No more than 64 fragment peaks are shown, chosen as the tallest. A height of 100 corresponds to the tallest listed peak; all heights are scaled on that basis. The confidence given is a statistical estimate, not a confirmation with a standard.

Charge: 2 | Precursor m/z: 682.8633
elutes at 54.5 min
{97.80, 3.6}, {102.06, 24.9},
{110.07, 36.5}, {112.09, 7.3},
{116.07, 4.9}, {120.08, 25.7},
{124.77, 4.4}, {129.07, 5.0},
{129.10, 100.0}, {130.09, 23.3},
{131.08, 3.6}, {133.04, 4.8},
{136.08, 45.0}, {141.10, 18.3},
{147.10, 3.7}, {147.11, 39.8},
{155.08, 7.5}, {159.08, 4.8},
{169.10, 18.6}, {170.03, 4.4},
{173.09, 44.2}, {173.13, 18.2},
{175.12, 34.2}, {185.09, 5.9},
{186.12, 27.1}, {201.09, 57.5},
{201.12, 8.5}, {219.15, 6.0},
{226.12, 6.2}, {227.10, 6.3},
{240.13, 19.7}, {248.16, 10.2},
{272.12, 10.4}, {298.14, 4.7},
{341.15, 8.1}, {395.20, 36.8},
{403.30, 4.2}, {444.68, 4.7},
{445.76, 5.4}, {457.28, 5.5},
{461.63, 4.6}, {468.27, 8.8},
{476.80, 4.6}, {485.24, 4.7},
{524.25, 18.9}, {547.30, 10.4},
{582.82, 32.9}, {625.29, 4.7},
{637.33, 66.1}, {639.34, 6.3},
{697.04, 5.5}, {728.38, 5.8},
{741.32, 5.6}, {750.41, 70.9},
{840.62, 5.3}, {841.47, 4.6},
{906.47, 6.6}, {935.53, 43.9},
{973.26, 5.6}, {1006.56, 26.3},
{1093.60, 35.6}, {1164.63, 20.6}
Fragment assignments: y1 175.12, y3 395.20, y4 524.25, y5 637.33, y6 750.41, y7 935.53, y7^2+ 468.27, y8 1006.56, y9 1093.60, y9^2+ 547.30, y10 1164.63, y10^2+ 582.82, b2 201.09, b3 272.12, b7 728.38, b8 841.47, b4-H2O 341.15, a2 173.09, AS-CO internal 131.08, AS internal 159.08, SAK[+57.0215]I internal 457.28, imm E 102.06, imm R-NH3 112.09, imm Y 136.08
Candidate: AEASAK[+57.0215]ILEGYR
Assignment confidence: highly likely, 90%
Modified residues: carbamidomethylation on K6
Elemental formula: C59H97N17O20
Calculated mass: 1363.7096 Da
Precursor error: +1.8 ppm
Matched intensity: 57%
Cleavages seen: 9 of 11
Protein: Protein disulfide-isomerase (MEDL_49254, A0A8S3TYR7)
Position in protein: 261-272
Observed mass: 1363.712 Da

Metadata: The sample material stems from Mytilus edulis. The sample: material: digestive gland mitochondria; extract: phosphoprotein enrichment; treatment: hypoxia-reoxygenation (10 min anoxia, 15 min reoxygenation). The digestion used trypsin. What were the spectra measured on? Q Exactive.